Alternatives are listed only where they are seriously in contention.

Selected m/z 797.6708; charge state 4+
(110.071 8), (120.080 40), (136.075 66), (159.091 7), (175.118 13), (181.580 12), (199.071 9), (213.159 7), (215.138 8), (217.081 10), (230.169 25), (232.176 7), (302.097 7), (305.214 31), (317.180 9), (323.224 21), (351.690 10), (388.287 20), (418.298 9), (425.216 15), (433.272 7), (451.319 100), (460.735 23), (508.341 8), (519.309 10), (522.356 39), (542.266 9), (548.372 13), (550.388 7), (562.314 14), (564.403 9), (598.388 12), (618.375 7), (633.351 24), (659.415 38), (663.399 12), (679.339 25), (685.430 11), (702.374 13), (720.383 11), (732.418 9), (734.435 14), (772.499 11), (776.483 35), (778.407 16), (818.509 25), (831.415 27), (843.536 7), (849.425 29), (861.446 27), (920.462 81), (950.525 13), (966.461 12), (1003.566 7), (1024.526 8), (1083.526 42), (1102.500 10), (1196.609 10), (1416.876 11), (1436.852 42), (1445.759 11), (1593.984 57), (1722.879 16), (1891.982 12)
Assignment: (tmtpro)-QEASEAYLVGLFEDTNLC(cam)AIHAK(tmtpro), near certain, 99%
Modified residues: a TMTpro tag on the N-terminus, carbamidomethylation on C18 and a TMTpro tag on K23 | Elemental formula: C129[13C]14H225N31[15N]4O44S | Calculated monoisotopic mass: 3186.6516 Da | Precursor error: +0.8 ppm | Share of listed intensity explained: 50% | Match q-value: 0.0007 | Observed mass: 3186.654 Da | Peptide ends: one end was not made by the enzyme | Order taken from the database: V9-L11, F12-L17
Explained peaks: Imm-H (110.071), Imm-F (120.080), Imm-Y (136.075), internal SE-H2O (199.071), internal LV (213.159), internal SE (217.081), tag ion (305.214), b1 (433.272), y1 (451.319), y2 (522.356), b2 (562.314), b3 (633.351), y3 (659.415), b4 (720.383), y4 (772.499), b5-H2O (831.415), y5 (843.536), b5 (849.425), b6 (920.462), y6 (1003.566), b7 (1083.526), b8 (1196.609), y12 (1722.879)

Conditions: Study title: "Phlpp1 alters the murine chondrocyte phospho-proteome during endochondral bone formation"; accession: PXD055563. The sample analysed here came from Mus musculus. Sample conditions: material: chondrocytes; extract: total protein (unenriched); fraction: 03. Digestion enzyme: trypsin. For these measurements the instrument was Orbitrap Fusion Lumos.